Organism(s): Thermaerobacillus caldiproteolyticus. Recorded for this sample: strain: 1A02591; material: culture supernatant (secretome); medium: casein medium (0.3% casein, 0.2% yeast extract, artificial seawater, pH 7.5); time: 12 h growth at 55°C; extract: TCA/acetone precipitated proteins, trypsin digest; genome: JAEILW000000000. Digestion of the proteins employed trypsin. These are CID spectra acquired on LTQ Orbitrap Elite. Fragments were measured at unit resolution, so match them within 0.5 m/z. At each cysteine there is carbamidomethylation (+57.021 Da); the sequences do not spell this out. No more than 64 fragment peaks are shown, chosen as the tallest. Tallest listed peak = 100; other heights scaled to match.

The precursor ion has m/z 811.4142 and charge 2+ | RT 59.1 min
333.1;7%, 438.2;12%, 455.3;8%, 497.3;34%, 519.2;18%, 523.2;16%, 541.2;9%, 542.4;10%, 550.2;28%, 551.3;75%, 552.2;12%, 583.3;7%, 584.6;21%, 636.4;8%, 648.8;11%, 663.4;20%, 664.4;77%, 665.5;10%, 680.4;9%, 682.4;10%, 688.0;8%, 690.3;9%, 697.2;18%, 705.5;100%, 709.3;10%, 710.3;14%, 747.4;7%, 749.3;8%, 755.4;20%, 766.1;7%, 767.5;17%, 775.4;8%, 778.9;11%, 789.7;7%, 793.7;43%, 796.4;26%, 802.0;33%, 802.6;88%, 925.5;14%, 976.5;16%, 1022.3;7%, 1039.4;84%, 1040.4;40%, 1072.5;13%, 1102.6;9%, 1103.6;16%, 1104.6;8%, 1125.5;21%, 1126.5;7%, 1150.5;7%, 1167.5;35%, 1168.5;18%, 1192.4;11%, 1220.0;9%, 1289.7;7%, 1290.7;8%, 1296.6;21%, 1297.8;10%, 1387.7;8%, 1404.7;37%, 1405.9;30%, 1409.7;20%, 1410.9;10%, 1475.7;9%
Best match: IVLEKNENYWDAK, very high, 99%
PTMs: none | Formula: C74H112N18O23 | Share of listed intensity explained: 49% | Protein's organism: Thermaerobacillus caldiproteolyticus | Precursor neutral mass: 1620.814 Da
Ion assignments: 333.1 y3, 455.3 b4, 519.2 y4, 583.3 b5, 648.8 y10(2+), 680.4 b6-NH3, 682.4 y5, 705.5 y11(2+), 796.4 y6, 802.6 p-H2O(2+), 925.5 y7, 1022.3 y8-NH3, 1039.4 y8, 1040.4 y8 13C, 1103.6 b9, 1104.6 b9 13C, 1150.5 y9-NH3, 1167.5 y9, 1168.5 y9 13C, 1289.7 b10, 1296.6 y10, 1387.7 b11-NH3, 1404.7 b11, 1405.9 b11 13C, 1409.7 y11, 1475.7 b12